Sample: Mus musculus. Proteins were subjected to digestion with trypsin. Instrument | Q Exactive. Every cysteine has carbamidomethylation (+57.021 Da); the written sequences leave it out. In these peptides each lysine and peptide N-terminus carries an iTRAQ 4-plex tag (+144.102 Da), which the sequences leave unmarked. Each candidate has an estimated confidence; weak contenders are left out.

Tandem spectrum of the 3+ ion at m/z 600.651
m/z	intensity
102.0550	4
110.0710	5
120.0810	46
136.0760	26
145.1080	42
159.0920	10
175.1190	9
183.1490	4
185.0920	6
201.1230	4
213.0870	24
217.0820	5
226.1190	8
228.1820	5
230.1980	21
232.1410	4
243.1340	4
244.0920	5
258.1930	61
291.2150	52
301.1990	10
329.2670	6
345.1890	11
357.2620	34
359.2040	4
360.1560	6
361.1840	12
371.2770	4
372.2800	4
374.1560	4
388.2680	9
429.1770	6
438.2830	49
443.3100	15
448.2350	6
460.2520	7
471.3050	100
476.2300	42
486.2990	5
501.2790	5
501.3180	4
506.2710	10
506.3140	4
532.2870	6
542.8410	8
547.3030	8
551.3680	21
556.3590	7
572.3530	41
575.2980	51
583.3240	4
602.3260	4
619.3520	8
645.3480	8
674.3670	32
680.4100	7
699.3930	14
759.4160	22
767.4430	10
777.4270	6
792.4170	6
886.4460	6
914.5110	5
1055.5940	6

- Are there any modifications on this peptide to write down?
  No modification to report.

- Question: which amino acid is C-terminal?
  Lysine (K).

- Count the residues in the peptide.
  A total of 13 residues.

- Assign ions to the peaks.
  291.2150 (y1); 438.2830 (y2); 551.3680 (y3); 680.4100 (y4); 767.4430 (y5); 914.5110 (y6); 345.1890 (b2); 476.2300 (b3); 575.2980 (b4); 674.3670 (b5); 886.4460 (b7); 506.2710 (y7-18^2+); 448.2350 (a3); 547.3030 (a4); 360.1560 (EMV internal); 102.0550 (E immonium); 120.0810 (F immonium); 145.1080 (whole tag)

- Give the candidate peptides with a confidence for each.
  AEMVVPDFSELFK, probability 90%

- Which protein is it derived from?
  Endoplasmic reticulum transmembrane helix translocase (Atp13a1, Q9EPE9), residues 224 to 236 (not unique: other genes encoding it, 1).